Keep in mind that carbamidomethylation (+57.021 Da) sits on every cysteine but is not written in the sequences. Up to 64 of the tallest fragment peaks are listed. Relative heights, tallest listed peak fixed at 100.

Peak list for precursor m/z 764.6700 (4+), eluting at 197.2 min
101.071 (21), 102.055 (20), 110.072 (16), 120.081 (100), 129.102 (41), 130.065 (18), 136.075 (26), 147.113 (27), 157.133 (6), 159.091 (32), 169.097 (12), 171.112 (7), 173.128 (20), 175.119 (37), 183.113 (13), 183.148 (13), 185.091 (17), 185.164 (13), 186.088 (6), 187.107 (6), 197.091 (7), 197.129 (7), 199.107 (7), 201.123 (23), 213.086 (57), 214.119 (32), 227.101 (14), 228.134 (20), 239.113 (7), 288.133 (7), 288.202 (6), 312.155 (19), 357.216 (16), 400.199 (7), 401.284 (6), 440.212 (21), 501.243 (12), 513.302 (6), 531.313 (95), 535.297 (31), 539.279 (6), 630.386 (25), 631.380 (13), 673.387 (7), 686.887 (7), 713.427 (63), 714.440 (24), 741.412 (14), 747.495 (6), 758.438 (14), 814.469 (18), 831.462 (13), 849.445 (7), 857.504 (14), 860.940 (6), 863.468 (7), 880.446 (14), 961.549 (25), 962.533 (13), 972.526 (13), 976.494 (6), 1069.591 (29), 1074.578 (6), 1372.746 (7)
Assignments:
y(1) +K 147.113
y(5) 531.313
y(6) +V 630.386
y(7) +Q 758.438
y(8) +V 857.504
y(9) +D 972.526
y(10) +P 1069.591
y(10)^2 535.297
b(2) +VN 214.119
b(3) +W 400.199
b(4) +T 501.243
b(15)^2 880.446
y(1)-H2O 129.102
y(5)-H2O 513.302
y(7)-NH3 741.412
b(2)-NH3 197.091
internal-PDV 312.155
internal-PDVQ 440.212
internal-PDVQV 539.279
Q immonium 101.071
E immonium 102.055
H immonium 110.072
W immonium 159.091
Best hit: VNWTPEINKEHLLQGLLPDVQVPTSVK with an M+1 precursor [85%] or something else [15%]
Modified residues: none; Formula: C139H224N36O41; Theoretical neutral mass: 3053.6550 Da; Explained intensity: 43%; Protein: Structural maintenance of chromosomes flexible hinge domain-containing protein 1 (SMCHD1, A6NHR9); Location: 1093-1119; Measured neutral mass: 3054.651 Da (M+1 peak)

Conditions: Origin (species): Homo sapiens. The sample: material: peripheral blood mononuclear cells; treatment: untreated control; extract: nuclear proteins; method: Q Exactive LC-MS/MS. Digestion protease: trypsin. Method used for fragmentation: HCD.